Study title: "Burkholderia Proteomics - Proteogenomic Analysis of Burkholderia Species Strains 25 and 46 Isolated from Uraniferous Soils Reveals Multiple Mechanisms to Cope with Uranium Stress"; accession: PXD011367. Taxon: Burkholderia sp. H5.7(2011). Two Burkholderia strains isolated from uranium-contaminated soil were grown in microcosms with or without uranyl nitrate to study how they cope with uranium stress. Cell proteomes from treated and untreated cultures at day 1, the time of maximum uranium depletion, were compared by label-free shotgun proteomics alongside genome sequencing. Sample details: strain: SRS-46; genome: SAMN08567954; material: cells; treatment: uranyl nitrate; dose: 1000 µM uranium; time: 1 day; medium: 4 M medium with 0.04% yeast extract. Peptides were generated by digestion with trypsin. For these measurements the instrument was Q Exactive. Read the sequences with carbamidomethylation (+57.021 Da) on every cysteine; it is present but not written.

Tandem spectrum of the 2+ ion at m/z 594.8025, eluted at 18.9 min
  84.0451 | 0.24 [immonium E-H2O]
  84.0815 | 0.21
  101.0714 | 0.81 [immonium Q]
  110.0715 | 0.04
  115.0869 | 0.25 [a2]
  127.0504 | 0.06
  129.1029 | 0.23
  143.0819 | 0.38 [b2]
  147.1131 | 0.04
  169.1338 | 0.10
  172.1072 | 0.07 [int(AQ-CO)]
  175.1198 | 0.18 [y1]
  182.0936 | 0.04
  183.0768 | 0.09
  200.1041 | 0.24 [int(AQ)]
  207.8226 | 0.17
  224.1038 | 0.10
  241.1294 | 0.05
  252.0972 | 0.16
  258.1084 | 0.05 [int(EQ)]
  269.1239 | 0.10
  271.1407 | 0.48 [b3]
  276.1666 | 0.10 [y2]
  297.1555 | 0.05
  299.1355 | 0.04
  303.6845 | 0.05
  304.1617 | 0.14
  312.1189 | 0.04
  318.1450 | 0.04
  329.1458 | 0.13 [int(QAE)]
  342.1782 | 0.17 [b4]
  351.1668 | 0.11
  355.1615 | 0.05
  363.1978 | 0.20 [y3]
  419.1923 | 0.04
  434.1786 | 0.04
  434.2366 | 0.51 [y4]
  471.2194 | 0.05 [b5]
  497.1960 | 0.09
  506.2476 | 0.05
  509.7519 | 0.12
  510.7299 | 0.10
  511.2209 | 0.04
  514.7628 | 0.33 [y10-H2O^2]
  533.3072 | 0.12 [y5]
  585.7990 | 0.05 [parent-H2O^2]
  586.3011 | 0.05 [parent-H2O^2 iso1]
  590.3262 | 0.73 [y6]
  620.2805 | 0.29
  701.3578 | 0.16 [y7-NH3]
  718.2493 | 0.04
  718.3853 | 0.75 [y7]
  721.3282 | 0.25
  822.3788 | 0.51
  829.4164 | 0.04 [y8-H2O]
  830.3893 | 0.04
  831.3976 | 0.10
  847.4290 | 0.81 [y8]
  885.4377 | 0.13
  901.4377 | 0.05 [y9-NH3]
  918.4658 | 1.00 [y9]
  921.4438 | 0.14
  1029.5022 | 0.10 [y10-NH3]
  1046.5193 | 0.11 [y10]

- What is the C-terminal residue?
  R (arginine).

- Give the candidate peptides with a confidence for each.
  AAQAEQGVASTR - 99%

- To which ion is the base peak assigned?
  The peak at m/z 918.4658 is assigned to y9, which represents the last 9 residues (AEQGVASTR), charge 1+.

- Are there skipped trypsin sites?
  None were missed.

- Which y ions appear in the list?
  y1, y2, y3, y4, y5, y6, y7, y8, y9 and y10.